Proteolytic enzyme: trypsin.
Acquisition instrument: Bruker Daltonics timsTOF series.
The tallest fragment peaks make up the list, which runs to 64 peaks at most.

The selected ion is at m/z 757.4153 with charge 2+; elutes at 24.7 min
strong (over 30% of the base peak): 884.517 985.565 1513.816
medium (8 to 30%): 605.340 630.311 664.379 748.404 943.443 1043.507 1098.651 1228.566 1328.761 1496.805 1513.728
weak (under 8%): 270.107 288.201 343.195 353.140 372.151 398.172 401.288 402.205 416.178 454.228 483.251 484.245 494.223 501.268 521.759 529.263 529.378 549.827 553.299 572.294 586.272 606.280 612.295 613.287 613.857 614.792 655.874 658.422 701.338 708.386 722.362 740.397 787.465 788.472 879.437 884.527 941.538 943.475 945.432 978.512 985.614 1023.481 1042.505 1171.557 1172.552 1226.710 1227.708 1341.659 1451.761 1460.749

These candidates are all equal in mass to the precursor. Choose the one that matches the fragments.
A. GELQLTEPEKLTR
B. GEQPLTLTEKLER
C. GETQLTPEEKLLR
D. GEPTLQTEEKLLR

Selected: C, GETQLTPEEKLLR. Totals of matched b and y ions: 1 for A, 1 for B, 15 for C and 6 for D.

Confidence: 0.99
Peak assignments: 270.107 = b3-H2O, 288.201 = y2, 398.172 = b4-H2O, 401.288 = y3, 416.178 = b4, 501.268 = a5, 529.263 = b5, 529.378 = y4, 549.827 = y9^2, 605.340 = y10-NH3^2, 612.295 = b6-H2O, 613.287 = b6-NH3, 613.857 = y10^2, 630.311 = b6, 655.874 = y11-NH3^2, 658.422 = y5, 664.379 = y11^2, 748.404 = parent-H2O^2, 787.465 = y6, 884.517 = y7, 985.565 = y8, 1098.651 = y9, 1226.710 = y10, 1227.708 = y10 iso1, 1513.816 = parent
Likely interfering peptide: ATLGEVGNAEHM(+15.99)LR (2+), giving 343.195 = b4, 572.294 = y4, 701.338 = y5, 943.443 = y8, 1042.505 = y9, 1171.557 = y10, 1228.566 = y11, 1341.659 = y12